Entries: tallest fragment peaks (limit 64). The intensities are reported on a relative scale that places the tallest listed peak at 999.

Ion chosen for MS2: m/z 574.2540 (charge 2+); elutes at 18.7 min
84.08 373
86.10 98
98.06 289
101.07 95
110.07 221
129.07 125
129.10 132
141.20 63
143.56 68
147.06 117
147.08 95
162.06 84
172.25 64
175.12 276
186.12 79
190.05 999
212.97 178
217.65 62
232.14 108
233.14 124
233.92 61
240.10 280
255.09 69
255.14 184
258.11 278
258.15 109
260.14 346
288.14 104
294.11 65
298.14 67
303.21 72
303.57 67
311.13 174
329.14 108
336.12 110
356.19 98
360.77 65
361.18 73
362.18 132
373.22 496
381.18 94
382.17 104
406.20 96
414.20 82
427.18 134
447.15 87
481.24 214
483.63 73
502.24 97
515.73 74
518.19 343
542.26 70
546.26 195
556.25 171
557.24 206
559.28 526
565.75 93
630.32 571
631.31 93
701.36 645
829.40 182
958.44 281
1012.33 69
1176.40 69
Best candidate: [+42.0106]-M[+15.9949]EQAAGEPTR (99%)
Modifications: acetylation on the N-terminus and oxidation on M1
Formula: C45H74N14O19S
Precursor error: -3.6 ppm
Explained intensity: 52%
Cleavages seen: 6 of 9
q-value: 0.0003
Measured neutral mass: 1146.493 Da
Residues whose order the peaks leave open: E2-Q3, G6-E7, P8-T9
Peak identities: 190.05 b1+, 701.36 y7+, 630.32 y6+, 559.28 y5+, 373.22 y3+, 518.19 b4+, 958.44 y9+, 240.10 internal-EQ-H2O, 258.11 internal-EQ, 175.12 y1+, 311.13 internal-EQA-H2O, 129.07 internal-AG, 258.15 y2-H2O+, 329.14 internal-EQA, 356.19 y3-NH3+, 406.20 y8-H2O++, 101.07 Q immonium, 447.15 b3+, 162.06 a1+, 542.26 y5-NH3+, 255.09 b2-CH4SO+

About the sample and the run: Sampled organism(s): Bos taurus. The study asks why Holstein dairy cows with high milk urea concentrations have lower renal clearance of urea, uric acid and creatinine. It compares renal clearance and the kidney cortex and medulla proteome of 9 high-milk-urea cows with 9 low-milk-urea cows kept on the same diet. Experimental condition: strain: German Holstein; material: kidney cortex and medulla; medium: total mixed ration, 15% crude protein. Peptides were generated by digestion with trypsin. Instrument of acquisition: Q Exactive HF.